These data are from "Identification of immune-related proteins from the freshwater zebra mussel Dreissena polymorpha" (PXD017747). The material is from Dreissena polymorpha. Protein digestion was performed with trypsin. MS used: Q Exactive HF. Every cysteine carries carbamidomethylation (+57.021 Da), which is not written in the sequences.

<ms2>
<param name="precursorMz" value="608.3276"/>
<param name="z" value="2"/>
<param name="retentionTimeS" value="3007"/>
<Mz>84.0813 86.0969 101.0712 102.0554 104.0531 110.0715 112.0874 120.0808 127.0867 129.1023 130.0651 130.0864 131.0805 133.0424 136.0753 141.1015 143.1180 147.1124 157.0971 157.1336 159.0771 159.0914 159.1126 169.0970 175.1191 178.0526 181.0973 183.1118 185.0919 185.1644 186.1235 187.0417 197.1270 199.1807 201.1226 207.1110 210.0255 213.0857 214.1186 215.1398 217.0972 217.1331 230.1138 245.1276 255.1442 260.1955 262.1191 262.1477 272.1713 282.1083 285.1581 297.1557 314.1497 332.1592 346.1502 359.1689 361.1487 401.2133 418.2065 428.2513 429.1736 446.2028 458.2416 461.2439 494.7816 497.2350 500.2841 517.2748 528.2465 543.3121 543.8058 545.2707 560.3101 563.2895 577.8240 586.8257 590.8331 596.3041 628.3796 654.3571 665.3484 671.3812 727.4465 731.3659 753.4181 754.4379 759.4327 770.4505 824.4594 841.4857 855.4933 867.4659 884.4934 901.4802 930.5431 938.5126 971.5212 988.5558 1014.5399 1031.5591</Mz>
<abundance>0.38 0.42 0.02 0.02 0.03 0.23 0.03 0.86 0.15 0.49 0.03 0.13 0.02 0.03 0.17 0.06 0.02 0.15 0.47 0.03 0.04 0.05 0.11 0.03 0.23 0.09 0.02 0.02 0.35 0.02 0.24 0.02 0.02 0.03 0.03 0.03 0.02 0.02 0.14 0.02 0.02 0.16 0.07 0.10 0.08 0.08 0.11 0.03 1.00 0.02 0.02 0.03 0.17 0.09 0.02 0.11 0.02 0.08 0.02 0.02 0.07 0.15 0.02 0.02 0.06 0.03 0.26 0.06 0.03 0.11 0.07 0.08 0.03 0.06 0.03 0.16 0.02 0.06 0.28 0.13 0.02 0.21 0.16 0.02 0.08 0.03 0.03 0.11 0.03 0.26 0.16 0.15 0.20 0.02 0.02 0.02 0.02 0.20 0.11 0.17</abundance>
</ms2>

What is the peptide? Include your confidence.
SPFNVK[Carbamyl]VEPR
Reliability: 90%

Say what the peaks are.
m/z 102.0554: imm. E
m/z 112.0874: imm. R-NH3
m/z 120.0808: imm. F
m/z 157.0971: a2
m/z 175.1191: y1
m/z 185.0919: b2
m/z 186.1235: internal NV-CO
m/z 214.1186: internal NV
m/z 217.1331: internal PF-CO
m/z 245.1276: internal PF
m/z 255.1442: y2-NH3
m/z 262.1191: internal FN
m/z 272.1713: y2
m/z 314.1497: b3-H2O
m/z 332.1592: b3
m/z 359.1689: internal PFN
m/z 401.2133: y3
m/z 418.2065: a4
m/z 429.1736: b4-NH3
m/z 446.2028: b4
m/z 458.2416: internal PFNV
m/z 500.2841: y4
m/z 517.2748: a5
m/z 528.2465: b5-NH3
m/z 545.2707: b5
m/z 654.3571: y5-NH3
m/z 671.3812: y5
m/z 753.4181: y6-NH3
m/z 770.4505: y6
m/z 867.4659: y7-NH3
m/z 884.4934: y7
m/z 1014.5399: y8-NH3
m/z 1031.5591: y8

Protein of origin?
Uncharacterized protein (DPMN_118122, A0A9D4JN80), residues 2186 to 2195.

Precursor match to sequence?
The calculated m/z equals 608.3277; accordingly, the error equals -0.1 ppm.

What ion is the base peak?
The ion y2 accounts for m/z 272.1713: the last 2 residues (PR), charge 1+.

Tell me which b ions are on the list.
b2, b3, b4 and b5.